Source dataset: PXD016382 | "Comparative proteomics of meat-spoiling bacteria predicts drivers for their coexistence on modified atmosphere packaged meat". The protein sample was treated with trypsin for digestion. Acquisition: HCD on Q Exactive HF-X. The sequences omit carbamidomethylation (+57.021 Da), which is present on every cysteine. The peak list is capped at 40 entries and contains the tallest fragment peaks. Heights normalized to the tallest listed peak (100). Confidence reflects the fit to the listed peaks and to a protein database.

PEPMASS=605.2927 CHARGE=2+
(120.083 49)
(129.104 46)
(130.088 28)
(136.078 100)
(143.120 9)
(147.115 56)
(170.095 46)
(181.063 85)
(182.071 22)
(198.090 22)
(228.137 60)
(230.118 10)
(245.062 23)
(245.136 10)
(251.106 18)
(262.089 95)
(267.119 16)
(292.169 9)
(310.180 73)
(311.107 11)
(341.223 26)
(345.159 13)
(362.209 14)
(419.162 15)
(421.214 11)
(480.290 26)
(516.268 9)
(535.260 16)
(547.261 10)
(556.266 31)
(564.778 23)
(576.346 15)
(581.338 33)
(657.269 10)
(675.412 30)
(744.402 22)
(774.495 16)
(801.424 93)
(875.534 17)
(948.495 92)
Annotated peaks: {"y1 +K": 147.115, "y2 +Y": 310.180, "y4 +GL": 480.290, "y5 +T": 581.338, "y6 +Y": 744.402, "y7 +G": 801.424, "y8 +F": 948.495, "b2 +NM(+15.99)": 262.089, "y1-18": 129.104, "y1-17": 130.088, "y2-18": 292.169, "b2-64": 198.090, "b2-17": 245.062, "b3-64": 345.159, "immonium F": 120.083, "immonium Y": 136.078}
Peptide matches:
1. NM(+15.99)FGYTGLYK (firm)
Mods: oxidation on M2
Theoretical neutral mass: 1208.5536 Da
Share of listed intensity explained: 60%
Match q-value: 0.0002
Order taken from the database: N1-M2, G7-L8